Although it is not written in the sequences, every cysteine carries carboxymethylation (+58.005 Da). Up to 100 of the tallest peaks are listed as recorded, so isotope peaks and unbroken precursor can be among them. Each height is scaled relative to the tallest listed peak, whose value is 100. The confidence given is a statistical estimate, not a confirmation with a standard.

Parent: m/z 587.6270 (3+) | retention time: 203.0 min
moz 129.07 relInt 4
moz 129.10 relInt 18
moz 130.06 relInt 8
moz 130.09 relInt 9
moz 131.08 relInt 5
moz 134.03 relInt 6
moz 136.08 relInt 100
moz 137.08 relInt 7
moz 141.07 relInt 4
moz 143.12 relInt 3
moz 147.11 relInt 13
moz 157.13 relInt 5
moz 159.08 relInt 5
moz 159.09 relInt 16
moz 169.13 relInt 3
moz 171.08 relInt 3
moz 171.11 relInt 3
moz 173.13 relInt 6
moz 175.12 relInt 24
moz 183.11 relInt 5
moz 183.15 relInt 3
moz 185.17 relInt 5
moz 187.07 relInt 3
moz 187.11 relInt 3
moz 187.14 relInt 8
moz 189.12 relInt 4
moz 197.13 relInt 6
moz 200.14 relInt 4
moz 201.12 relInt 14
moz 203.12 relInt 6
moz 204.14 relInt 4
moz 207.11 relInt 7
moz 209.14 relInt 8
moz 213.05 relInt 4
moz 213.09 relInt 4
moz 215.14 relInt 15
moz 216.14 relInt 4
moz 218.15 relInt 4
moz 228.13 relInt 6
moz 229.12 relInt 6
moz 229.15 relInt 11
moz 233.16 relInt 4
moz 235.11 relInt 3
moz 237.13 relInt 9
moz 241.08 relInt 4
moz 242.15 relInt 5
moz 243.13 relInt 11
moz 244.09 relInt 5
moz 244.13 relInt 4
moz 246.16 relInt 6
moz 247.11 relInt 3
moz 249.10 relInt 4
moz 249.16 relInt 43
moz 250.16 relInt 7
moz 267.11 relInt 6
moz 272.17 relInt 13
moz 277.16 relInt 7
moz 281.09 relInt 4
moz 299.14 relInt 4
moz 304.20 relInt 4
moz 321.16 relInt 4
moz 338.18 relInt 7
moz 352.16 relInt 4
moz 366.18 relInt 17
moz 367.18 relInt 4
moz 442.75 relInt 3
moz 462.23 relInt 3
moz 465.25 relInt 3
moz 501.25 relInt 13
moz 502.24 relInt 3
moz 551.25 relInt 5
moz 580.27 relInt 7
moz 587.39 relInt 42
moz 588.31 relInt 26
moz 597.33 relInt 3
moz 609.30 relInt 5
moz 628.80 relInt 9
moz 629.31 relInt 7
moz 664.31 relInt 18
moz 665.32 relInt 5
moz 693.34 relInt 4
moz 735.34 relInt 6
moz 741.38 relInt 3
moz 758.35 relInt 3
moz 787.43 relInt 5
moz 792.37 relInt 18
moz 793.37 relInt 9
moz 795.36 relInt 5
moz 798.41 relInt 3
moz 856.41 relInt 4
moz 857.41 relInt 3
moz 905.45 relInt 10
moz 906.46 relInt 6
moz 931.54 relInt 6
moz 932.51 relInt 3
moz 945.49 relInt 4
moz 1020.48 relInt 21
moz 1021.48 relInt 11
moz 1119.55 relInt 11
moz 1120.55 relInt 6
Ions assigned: immonium Y 136.08 | a2 249.16 | y1 175.12 | y8 1020.48 | y6 792.37 | y4 664.31 | internal VEH 366.18 | y3 501.25 | y8 13C 1021.48 | y9 1119.55 | y7 905.45 | y10^2 628.80 | y6 13C 793.37 | b2 277.16 | immonium Y 13C 137.08 | y2 338.18 | y10^2 13C 629.31 | a2 13C 250.16 | y9 13C 1120.55 | y7 13C 906.46 | y5 735.34 | y4 13C 665.32 | internal LGA 242.15 | internal HVD 352.16 | b7 856.41 | y2-NH3 321.16 | internal VEH 13C 367.18 | b7 13C 857.41 | internal VEHV 465.25
Leading candidate: YIVEHVDLGAYYYR
Confidence: firm, 99%
Mods: none; Theoretical neutral mass: 1759.8570 Da; Intensity explained: 45%; Organism: Callithrix jacchus; Measured neutral mass: 1759.859 Da

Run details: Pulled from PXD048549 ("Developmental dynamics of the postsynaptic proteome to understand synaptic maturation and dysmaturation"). Species in the dataset: Callithrix jacchus and Mus musculus. Experimental condition: health: normal; time: adult; extract: postsynaptic density fraction. Protein cleavage by trypsin. Instrument used: Q Exactive HF-X. Fragmentation used: HCD.